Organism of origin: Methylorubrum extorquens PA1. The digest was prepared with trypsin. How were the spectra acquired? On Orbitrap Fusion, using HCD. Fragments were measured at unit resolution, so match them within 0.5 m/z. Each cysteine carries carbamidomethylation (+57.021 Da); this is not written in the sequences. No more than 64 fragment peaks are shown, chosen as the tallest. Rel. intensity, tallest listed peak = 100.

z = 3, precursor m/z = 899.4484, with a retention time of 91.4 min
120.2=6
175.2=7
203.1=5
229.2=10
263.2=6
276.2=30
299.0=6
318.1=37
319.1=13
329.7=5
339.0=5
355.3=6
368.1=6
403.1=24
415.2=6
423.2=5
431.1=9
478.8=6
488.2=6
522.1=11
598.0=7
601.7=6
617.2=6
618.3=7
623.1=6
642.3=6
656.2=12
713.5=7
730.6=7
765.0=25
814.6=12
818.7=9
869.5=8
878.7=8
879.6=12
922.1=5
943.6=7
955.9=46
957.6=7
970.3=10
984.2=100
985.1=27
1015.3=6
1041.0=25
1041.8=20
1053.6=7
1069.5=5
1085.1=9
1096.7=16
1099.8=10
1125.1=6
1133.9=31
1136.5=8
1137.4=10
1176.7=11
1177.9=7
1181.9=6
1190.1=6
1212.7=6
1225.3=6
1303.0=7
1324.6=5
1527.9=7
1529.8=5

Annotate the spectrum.
| m/z | ion |
|---|---|
| 984.2 | y19^2 |
| 955.9 | y18^2 |
| 318.1 | b3 |
| 1133.9 | y22^2 |
| 276.2 | y2 |
| 1041.0 | y20^2 |
| 403.1 | a4 |
| 1176.7 | y11 |
| 431.1 | b4 |
| 869.5 | y16-H2O^2 |
| 878.7 | y16^2 |
| 1527.9 | y14 |
| 488.2 | b5 |
| 120.2 | immonium F |
| 617.2 | b6 |
| 1190.1 | y23^2 |
| 203.1 | b2 |

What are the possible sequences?
MADIGELGPGEVGFFTGSIKEVADTR (prob. 0.99)

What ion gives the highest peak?
m/z 984.2 is due to y19^2, that is, the last 19 residues (GPGEVGFFTGSIKEVADTR), charge 2+.